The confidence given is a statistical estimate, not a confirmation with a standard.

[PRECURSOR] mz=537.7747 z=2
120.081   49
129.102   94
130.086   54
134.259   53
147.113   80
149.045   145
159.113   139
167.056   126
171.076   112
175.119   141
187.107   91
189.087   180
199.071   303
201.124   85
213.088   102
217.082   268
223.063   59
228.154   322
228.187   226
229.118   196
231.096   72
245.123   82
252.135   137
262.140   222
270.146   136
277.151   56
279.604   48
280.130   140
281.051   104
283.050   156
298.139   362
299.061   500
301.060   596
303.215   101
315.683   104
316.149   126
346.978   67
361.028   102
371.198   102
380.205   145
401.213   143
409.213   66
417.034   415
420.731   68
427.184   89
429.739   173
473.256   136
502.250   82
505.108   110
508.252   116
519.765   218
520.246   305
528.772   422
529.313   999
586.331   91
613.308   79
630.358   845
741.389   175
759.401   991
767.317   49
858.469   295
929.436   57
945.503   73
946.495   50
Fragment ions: 147.113: y_1, 303.215: y_2, 529.313: y_4, 630.358: y_5, 315.683: y_5^2, 759.401: y_6, 380.205: y_6^2, 858.469: y_7, 429.739: y_7^2, 945.503: y_8, 473.256: y_8^2, 217.082: b_2, 316.149: b_3, 129.102: y_1-H2O, 130.086: y_1-NH3, 741.389: y_6-H2O, 371.198: y_6-H2O^2, 420.731: y_7-H2O^2, 199.071: b_2-H2O, 298.139: b_3-H2O, 427.184: b_4-H2O, 189.087: a_2, 528.772: precursor-H2O^2, 159.113: internal-SV-CO, 187.107: internal-SV, 201.124: internal-VE-CO, 213.088: internal-ET-H2O, 229.118: internal-VE, 231.096: internal-ET
Call: ESVETPERK (99%)
PTMs: none
Elemental formula: C44H75N13O18
Calculated mass: 1073.5353 Da

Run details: The sample originates from Equus caballus. Ejaculates separated into seminal plasma and sperm pellet; proteins digested and analysed by Vanquish nanoLC with Orbitrap Exploris 240 in DDA mode; Sequest HT search against horse UniProt proteome, 1% FDR. The sample: material: spermatozoa (semen pellet). The digest was prepared with trypsin. Fragmentation mode: HCD.